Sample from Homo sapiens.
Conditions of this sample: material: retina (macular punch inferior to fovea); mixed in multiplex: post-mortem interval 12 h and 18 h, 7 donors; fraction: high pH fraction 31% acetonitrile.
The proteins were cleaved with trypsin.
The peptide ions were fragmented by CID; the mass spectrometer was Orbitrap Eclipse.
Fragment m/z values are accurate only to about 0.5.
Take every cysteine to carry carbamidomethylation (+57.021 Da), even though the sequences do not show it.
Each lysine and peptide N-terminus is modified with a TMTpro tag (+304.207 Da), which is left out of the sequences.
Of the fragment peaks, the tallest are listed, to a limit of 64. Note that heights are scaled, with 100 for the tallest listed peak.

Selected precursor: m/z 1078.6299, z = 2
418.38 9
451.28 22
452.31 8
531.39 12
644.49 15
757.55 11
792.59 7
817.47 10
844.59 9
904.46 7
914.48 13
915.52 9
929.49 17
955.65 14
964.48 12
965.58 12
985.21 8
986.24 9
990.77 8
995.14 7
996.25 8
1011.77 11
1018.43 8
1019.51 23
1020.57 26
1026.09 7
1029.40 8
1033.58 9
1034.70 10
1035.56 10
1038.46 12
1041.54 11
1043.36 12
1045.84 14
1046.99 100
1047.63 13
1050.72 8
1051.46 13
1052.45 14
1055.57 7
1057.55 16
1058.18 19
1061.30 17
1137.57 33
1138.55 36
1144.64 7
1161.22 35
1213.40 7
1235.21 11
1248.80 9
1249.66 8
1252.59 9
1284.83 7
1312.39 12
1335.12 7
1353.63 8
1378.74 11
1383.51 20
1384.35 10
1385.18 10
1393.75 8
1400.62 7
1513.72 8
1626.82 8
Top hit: LIILM(ox)DPFEEALK
ID confidence: fairly high, 90%
Calculated monoisotopic mass: 2155.2460 Da
Matched intensity: 17%
Cleavages seen: 7 of 12
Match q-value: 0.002
Protein's organism: Homo sapiens
Observed mass: 2155.245 Da
Stretches of unproven order: P7-L12
Fragment annotation:
418.38	b(1)
451.28	y(1)
452.31	y(1)+i
531.39	b(2)
644.49	b(3)
757.55	b(4)
904.46	b(5)
1019.51	b(6)
1137.57	y(7)
1252.59	y(8)